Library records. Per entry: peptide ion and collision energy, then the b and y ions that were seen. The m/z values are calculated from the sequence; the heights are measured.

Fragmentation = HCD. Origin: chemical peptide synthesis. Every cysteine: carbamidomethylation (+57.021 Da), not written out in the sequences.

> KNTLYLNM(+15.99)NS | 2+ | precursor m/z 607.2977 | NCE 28
[220.093, 34.2] [y2]
[243.145, 29.0] [b2]
[344.193, 21.1] [b3]
[367.128, 34.2] [y3]
[424.237, 7.9] [b7++]
[457.277, 71.1] [b4]
[481.171, 65.8] [y4]
[497.755, 44.8] [b8++]
[594.255, 29.0] [y5]
[620.340, 84.3] [b5]
[733.424, 100.0] [b6]
[757.319, 31.6] [y6]
[847.467, 52.6] [b7]
[994.503, 36.9] [b8]

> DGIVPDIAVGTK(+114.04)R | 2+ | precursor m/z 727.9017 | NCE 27
[286.140, 55.0] [b3]
[385.208, 12.0] [b4]
[518.305, 1.0] [y3]
[535.801, 45.0] [y9++]
[575.326, 12.0] [y4]
[585.336, 15.0] [y10++]
[674.394, 8.0] [y5]
[710.372, 2.0] [b7]
[745.432, 13.0] [y6]
[781.409, 1.0] [b8]
[858.516, 6.0] [y7]
[973.543, 4.0] [y8]
[1070.595, 100.0] [y9]
[1169.664, 5.0] [y10]

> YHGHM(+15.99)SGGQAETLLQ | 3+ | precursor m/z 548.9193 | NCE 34
[147.076, 100.0] [y1]
[260.160, 26.0] [y2]
[301.130, 15.0] [b2]
[422.164, 2.0] [b8++]
[486.193, 41.0] [b9++]
[495.210, 4.0] [b4]
[521.712, 47.0] [b10++]
[586.233, 35.0] [b11++]
[636.757, 26.0] [b12++]
[642.245, 3.0] [b5]
[674.372, 6.0] [y6]
[693.299, 3.0] [b13++]
[729.277, 2.0] [b6]
[786.299, 1.0] [b7]
[843.320, 4.0] [b8]
[971.379, 10.0] [b9]
[1042.416, 5.0] [b10]
[1171.458, 3.0] [b11]
[1272.506, 2.0] [b12]

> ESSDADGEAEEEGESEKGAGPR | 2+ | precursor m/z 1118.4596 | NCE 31
[217.082, 6.0] [b2]
[272.172, 13.0] [y2]
[329.193, 33.0] [y3]
[400.230, 12.0] [y4]
[419.141, 10.0] [b4]
[457.252, 67.0] [y5]
[490.178, 14.0] [b5]
[585.347, 31.0] [y6]
[605.205, 17.0] [b6]
[662.226, 7.0] [b7]
[714.389, 19.0] [y7]
[723.329, 19.0] [y14++]
[787.850, 10.0] [y15++]
[791.269, 20.0] [b8]
[801.421, 49.0] [y8]
[816.361, 100.0] [y16++]
[873.874, 23.0] [y17++]
[909.393, 50.0] [y18++]
[930.464, 9.0] [y9]
[966.906, 10.0] [y19++]
[987.485, 91.0] [y10]
[991.349, 13.0] [b10]
[1010.422, 26.0] [y20++]
[1053.938, 14.0] [y21++]
[1116.528, 69.0] [y11]
[1120.391, 12.0] [b11]
[1245.571, 72.0] [y12]
[1374.613, 57.0] [y13]
[1445.650, 73.0] [y14]
[1631.714, 40.0] [y16]
[1746.741, 20.0] [y17]
[1817.778, 6.0] [y18]

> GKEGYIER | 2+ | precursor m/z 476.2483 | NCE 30
[175.119, 12.0] [y1]
[186.124, 29.0] [b2]
[304.162, 5.0] [y2]
[315.166, 14.0] [b3]
[372.188, 1.0] [b4]
[417.246, 8.0] [y3]
[447.738, 9.0] [y7++]
[580.309, 7.0] [y4]
[637.330, 64.0] [y5]
[766.373, 100.0] [y6]